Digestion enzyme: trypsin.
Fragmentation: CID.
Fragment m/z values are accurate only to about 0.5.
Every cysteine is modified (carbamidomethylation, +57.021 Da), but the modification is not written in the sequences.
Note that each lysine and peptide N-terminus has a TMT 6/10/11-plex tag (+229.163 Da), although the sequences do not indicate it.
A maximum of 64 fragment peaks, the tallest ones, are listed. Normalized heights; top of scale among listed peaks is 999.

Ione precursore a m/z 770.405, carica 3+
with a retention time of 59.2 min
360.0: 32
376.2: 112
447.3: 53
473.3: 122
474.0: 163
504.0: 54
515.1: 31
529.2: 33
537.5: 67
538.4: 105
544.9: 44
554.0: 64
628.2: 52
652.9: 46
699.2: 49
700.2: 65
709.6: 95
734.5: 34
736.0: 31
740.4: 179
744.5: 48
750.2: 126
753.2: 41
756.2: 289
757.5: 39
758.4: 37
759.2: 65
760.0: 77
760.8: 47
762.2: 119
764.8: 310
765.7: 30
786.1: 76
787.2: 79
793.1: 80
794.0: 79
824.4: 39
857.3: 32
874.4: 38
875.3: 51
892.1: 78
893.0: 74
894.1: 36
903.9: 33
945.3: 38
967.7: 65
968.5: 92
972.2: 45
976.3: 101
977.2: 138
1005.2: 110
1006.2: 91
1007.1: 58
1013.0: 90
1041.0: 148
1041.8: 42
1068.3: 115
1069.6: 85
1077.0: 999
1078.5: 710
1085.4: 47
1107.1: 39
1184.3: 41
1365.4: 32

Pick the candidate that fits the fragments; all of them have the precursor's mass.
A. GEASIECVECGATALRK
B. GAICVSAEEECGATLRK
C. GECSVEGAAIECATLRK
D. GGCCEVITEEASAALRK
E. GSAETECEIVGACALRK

Candidate D, GGCCEVITEEASAALRK. b and y ions matched in the spectrum: 5 for A, 4 for B, 7 for C, 15 for D and 5 for E.

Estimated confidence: very strong, 99%
Identified fragments: {"376.2": "y1+", "473.3": "y7++ or y11+++", "504.0": "b3+", "515.1": "y2-NH3+", "652.9": "y10++", "709.6": "y11++ or b11-H2O++", "750.2": "y12-NH3++ or y12-H2O++", "762.2": "b12++", "793.1": "b5+", "857.3": "y6-NH3+", "874.4": "y6+", "892.1": "b6+", "945.3": "y7+", "977.2": "a7+", "1005.2": "b7+"}